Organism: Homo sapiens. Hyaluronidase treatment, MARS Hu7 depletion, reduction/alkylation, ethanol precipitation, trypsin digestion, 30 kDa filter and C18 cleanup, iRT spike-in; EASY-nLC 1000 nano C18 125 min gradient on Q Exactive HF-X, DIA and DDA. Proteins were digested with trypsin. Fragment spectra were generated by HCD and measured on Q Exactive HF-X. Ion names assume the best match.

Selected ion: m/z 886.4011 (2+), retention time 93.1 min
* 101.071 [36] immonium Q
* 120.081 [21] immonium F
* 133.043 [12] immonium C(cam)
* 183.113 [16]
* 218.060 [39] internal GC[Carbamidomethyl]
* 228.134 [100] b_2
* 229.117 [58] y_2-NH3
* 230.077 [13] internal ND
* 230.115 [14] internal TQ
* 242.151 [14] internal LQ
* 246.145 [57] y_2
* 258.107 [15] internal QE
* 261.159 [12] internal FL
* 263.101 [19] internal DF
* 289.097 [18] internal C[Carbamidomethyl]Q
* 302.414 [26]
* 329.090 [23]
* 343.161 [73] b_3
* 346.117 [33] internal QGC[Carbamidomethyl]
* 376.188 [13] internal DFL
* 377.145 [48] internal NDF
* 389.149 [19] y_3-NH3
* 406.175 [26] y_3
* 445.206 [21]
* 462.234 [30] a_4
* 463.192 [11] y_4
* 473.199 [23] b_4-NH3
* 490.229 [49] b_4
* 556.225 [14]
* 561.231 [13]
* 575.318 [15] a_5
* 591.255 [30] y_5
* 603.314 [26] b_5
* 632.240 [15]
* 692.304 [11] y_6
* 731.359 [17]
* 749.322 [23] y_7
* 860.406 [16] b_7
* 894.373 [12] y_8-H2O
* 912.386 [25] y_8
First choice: LNDFLQEYGTQGC[Carbamidomethyl]QV
Assignment confidence: 99%
Lower-ranked matches: none found
Modified residues: carbamidomethylation on C13 | Molecular formula: C76H114N20O27S | Precursor error: -0.4 ppm | Matched intensity: 86% | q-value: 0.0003 | Observed mass: 1770.788 Da | Peptide ends: one end was not made by the enzyme | Order taken from the database: L1-N2, Q6-E7, Q14-V15